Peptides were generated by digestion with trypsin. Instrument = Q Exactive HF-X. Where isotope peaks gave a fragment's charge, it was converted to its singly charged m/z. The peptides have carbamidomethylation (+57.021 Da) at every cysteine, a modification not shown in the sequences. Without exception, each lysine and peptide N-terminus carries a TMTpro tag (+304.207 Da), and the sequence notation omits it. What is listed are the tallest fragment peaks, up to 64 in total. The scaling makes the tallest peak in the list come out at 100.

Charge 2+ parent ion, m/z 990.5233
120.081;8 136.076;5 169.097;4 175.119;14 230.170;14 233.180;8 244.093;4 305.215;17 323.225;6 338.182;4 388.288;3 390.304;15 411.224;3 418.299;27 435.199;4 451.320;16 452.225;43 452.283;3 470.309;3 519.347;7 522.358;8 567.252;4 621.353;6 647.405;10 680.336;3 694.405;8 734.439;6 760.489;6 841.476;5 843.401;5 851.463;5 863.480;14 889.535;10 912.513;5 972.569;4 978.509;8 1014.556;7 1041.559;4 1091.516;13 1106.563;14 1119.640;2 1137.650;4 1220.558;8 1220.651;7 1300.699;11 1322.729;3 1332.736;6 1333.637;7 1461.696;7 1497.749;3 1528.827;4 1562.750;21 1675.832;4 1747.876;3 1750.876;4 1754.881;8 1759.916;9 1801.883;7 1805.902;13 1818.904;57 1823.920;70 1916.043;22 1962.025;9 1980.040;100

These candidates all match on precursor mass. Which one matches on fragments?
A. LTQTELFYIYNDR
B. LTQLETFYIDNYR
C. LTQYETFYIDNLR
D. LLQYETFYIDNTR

B

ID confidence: 99%
Fragment assignments: 1980.04 parent; 452.23 y3; 418.30 b1; 1562.75 y12; 305.22 intact tag; 390.30 a1; 175.12 y1; 1091.52 y8; 1300.70 b8; 647.41 b3; 889.54 b5; 1220.56 y9; 120.08 Imm-F; 1333.64 y10; 519.35 b2; 1461.70 y11; 760.49 b4; 136.08 Imm-Y; 843.40 y6; 1137.65 b7; 567.25 y4; 435.20 y3-NH3; 1528.83 b10; 338.18 y2; 972.57 b6-H2O; 680.34 y5; 1119.64 b7-H2O